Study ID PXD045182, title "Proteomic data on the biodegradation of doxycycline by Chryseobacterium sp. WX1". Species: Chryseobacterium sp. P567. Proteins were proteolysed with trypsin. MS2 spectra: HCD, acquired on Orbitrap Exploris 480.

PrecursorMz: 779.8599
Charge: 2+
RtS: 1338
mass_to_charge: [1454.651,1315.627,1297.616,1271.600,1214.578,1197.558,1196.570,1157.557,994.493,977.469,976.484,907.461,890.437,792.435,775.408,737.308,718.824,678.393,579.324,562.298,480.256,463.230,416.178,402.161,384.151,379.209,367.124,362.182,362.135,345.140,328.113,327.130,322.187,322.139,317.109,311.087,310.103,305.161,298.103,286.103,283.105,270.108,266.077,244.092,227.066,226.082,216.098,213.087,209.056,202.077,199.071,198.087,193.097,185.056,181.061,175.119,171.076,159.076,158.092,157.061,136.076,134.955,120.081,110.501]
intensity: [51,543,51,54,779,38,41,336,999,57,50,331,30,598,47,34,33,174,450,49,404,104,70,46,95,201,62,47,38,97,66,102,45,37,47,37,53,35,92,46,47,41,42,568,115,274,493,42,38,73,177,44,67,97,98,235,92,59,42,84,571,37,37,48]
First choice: NETGYSDNIVSGFR (0.80); else NETGYSDNVISGFR (0.20)
Two adjacent residues could be the other way round.
Precursor neutral mass: 1557.705 Da
Marked peaks (top candidate):
120.08 → immonium F
136.08 → immonium Y
158.09 → y_1-NH3
159.08 → TG internal
175.12 → y_1
216.10 → a_2
226.08 → b_2-H2O
227.07 → b_2-NH3
244.09 → b_2
305.16 → y_2-NH3
317.11 → SDN internal
322.14 → TGY internal
322.19 → y_2
327.13 → b_3-H2O
328.11 → b_3-NH3
345.14 → b_3
362.18 → y_3-NH3
379.21 → y_3
384.15 → b_4-H2O
402.16 → b_4
678.39 → y_6
775.41 → y_7-NH3
792.44 → y_7
890.44 → y_8-NH3
907.46 → y_8
976.48 → y_9-H2O
977.47 → y_9-NH3
994.49 → y_9
1157.56 → y_10
1196.57 → y_11-H2O
1197.56 → y_11-NH3
1214.58 → y_11
1297.62 → y_12-H2O
1315.63 → y_12